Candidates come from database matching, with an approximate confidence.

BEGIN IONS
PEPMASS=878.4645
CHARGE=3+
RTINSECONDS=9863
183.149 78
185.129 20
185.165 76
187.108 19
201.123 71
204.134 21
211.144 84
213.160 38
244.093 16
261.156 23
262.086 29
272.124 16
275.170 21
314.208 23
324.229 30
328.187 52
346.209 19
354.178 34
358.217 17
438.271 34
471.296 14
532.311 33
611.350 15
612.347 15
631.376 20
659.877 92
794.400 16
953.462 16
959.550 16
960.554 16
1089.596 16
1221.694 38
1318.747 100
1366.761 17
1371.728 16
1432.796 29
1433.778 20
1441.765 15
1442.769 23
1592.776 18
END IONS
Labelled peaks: y8 953.462 | y14 1592.776
Best hit: EASALPFLLVPSLDNLSEAYVQEK (weak, 60%)
Observed mass: 2632.372 Da

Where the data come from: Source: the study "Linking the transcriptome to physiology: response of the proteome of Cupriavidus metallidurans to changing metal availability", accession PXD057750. The sample derives from Cupriavidus metallidurans CH34. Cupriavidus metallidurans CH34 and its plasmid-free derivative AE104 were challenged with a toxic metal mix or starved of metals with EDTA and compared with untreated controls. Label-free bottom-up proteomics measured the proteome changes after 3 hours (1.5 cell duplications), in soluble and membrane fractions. Recorded for this sample: medium: Tris-buffered mineral salt medium with sodium gluconate. Proteins were proteolysed with trypsin. Note that the data were acquired on Orbitrap Exploris 480 with HCD fragmentation.